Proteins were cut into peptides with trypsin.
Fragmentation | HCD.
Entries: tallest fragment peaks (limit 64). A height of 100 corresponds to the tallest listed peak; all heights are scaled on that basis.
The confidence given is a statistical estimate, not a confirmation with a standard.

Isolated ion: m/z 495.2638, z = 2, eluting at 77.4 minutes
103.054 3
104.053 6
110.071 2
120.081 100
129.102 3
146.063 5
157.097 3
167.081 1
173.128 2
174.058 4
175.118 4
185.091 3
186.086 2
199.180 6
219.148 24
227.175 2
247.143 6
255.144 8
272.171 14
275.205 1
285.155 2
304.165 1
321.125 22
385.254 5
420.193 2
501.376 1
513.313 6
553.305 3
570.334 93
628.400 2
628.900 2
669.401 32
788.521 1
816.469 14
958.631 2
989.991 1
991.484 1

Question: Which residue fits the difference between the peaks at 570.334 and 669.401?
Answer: Taking the difference yields 99.067, in agreement with valine (V), residue mass 99.068.

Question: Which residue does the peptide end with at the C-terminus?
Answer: R, that is, arginine.

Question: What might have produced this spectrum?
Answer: [Acetyl]-MFVGQIPR, probability 99%

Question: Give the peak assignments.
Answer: 104.053: imm(M), 120.081: imm(F), 129.102: internal VG-CO, 146.063: a1+, 157.097: internal VG, 174.058: b1+, 175.118: y1+, 186.086: internal GQ, 219.148: internal FV-CO, 247.143: internal FV, 255.144: y2-NH3+, 272.171: y2+, 285.155: internal VGQ, 304.165: internal FVG, 321.125: b2+, 385.254: y3+, 420.193: b3+, 513.313: y4+, 553.305: y5-NH3+, 570.334: y5+, 669.401: y6+, 816.469: y7+

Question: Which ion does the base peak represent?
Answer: Ion: imm(F). m/z: 120.081. Corresponds to the immonium ion of phenylalanine.

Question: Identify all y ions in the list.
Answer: y1, y2, y3, y4, y5, y6 and y7.

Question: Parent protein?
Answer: CUGBP Elav-like family member 2 (CELF2, O95319), residues 42 to 49.